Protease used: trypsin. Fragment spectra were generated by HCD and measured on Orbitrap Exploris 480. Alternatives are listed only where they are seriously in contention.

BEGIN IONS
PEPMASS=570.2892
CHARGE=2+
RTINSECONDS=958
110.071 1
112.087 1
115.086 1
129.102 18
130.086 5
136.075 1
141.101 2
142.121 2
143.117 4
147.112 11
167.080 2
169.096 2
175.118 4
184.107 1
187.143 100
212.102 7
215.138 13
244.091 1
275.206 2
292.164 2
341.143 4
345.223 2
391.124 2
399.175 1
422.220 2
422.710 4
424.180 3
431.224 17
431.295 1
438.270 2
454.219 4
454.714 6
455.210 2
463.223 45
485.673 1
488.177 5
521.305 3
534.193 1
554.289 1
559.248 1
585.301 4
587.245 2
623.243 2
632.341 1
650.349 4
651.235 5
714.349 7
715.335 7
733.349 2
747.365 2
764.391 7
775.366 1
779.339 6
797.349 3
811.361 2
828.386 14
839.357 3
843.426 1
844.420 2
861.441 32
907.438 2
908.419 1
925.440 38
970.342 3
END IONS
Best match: TLPNEM(+15.99)YKK - 99%
Formula: C50H82N12O16S
Calculated monoisotopic mass: 1138.5692 Da
Matched intensity: 83%
Cleavages seen: 7 of 8
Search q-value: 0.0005
Measured neutral mass: 1138.564 Da
Order taken from the database: T1-L2
Peak labels: 129.102 y1-H2O | 130.086 y1-NH3 | 136.075 imm(Y) | 147.112 y1 | 184.107 internal-PN-CO | 187.143 a2 | 212.102 internal-PN | 215.138 b2 | 244.091 internal-NE | 275.206 y2 | 292.164 internal-YK | 341.143 internal-PNE | 391.124 internal-NEM(+15.99) | 431.224 y7-CH4SO++ | 438.270 y3 | 454.219 y7-H2O++ | 454.714 y7-NH3++ | 463.223 y7++ | 488.177 internal-PNEM(+15.99) | 521.305 y4-CH4SO | 585.301 y4 | 650.349 y5-CH4SO | 714.349 y5 | 764.391 y6-CH4SO | 779.339 internal-PNEM(+15.99)YK | 811.361 y6-NH3 | 828.386 y6 | 861.441 y7-CH4SO | 908.419 y7-NH3 | 925.440 y7